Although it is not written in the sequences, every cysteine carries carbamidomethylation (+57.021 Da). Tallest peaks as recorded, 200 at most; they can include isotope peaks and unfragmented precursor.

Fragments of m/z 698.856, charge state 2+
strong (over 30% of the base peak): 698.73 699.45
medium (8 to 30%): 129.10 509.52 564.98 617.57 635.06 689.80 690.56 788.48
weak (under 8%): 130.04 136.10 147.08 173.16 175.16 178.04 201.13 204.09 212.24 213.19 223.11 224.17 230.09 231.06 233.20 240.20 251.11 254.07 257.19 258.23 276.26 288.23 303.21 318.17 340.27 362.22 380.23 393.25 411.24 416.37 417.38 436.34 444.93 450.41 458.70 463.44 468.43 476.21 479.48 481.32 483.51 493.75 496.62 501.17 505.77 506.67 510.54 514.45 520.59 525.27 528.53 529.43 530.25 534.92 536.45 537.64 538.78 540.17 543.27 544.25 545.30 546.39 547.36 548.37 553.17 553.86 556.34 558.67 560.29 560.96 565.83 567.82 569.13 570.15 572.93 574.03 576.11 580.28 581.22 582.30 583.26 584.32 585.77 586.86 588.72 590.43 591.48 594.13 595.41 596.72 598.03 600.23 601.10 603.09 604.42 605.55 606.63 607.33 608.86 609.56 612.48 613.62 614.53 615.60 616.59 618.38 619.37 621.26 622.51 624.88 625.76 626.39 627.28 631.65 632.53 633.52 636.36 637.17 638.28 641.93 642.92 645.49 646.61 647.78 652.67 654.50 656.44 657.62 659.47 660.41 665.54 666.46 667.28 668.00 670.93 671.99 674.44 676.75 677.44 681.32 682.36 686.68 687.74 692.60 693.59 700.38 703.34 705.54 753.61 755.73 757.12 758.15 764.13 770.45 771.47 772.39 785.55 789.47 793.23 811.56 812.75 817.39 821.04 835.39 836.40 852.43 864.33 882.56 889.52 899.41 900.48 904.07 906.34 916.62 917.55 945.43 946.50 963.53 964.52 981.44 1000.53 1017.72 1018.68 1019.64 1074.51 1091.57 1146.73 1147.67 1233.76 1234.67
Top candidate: YSETKNEELRK 99%
PTMs: none | Molecular formula: C59H97N17O22 | Calculated mass: 1395.6994 Da | Bonds covered: 10 of 10 | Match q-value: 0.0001 | Protein match: Uncharacterized protein (A0A913XQA7) | Taxon: Exaiptasia diaphana | Neutral mass: 1395.697 Da | Order not fixed by the main ion series: none
Ions assigned:
y6 788.48
y10++ 617.57
y1-H2O 129.10
y8++ 509.52
parent-H2O++ 689.80
y8 1017.72
y7 916.62
y6 M+1 789.47
y9 1146.73
y9++ 574.03
y7 M+1 917.55
y4 545.30
b3-H2O 362.22
y8 M+1 1018.68
b2 251.11
y3 416.37
a2 223.11
y5 674.44
b2-H2O 233.20
y1 147.08
b4 481.32
b3 380.23
b7-NH3 835.39
y10 1233.76
y10 M+1 1234.67
b8 981.44
y2 303.21
b8-H2O 963.53
b7 852.43
y9 M+1 1147.67
y5-H2O 656.44
b7-NH3 M+1 836.40

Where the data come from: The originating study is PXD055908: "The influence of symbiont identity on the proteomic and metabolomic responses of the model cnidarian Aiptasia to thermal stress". The sample is from Exaiptasia diaphana. Recorded for this sample: material: host tissue fraction (symbionts removed). Proteolysis: trypsin. MS2 spectra: HCD, acquired on Orbitrap Fusion Lumos. MS2 resolution: low (0.5 m/z tolerance).